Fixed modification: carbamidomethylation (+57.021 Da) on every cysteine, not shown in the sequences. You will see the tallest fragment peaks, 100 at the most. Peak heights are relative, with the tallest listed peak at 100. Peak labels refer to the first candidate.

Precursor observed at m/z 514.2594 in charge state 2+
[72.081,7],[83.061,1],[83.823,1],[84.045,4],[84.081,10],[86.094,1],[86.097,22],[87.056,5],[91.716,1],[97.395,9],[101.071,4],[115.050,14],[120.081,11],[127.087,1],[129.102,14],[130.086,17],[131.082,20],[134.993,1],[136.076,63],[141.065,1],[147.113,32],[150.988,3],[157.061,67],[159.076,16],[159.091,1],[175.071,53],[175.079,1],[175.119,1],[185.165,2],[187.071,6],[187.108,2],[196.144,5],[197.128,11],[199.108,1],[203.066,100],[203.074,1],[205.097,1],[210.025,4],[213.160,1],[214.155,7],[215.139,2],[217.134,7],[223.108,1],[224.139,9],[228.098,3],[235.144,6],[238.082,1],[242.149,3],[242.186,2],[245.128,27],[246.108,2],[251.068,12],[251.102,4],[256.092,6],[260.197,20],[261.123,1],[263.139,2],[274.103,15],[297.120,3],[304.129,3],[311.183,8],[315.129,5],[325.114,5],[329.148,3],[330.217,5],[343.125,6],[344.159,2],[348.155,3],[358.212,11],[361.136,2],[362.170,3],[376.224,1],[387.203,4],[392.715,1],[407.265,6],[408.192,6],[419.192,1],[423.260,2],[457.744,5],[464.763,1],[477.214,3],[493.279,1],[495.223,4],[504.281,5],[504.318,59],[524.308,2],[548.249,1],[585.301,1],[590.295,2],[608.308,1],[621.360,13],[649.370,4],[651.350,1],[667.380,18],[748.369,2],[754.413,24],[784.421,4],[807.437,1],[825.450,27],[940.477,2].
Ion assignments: 147.113 [y1]; 260.197 [y2]; 407.265 [y3]; 504.318 [y4]; 667.380 [y5]; 754.413 [y6]; 825.450 [y7]; 940.477 [y8]; 203.066 [b2]; 274.103 [b3]; 361.136 [b4]; 129.102 [y1-H2O]; 130.086 [y1-NH3]; 242.186 [y2-H2O]; 807.437 [y7-H2O]; 256.092 [b3-H2O]; 343.125 [b4-H2O]; 175.071 [a2]; 246.108 [a3]; 131.082 [int. AS-CO]; 141.065 [int. AS-H2O]; 159.076 [int. AS]; 187.071 [int. DA]; 217.134 [int. PF-CO]; 223.108 [int. SY-CO]; 245.128 [int. PF]; 251.102 [int. SY]; 261.123 [int. YP]; 348.155 [int. SYP]; 358.212 [int. PFI]; 408.192 [int. YPF]; 419.192 [int. ASYP]; 495.223 [int. SYPF]; 84.081 [K-NH3 immonium]; 86.097 [L/I immonium]; 120.081 [F immonium]; 136.076 [Y immonium]
Sequence: SDASYPFIK
Posterior probability: 50%
Other contenders: SDASYPFLK (prob. 50%)
The I/L forms fit the peaks equally well.
Observed mass: 1026.504 Da

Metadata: The digesting enzyme was trypsin. Acquisition details: instrument Q Exactive, fragmentation HCD.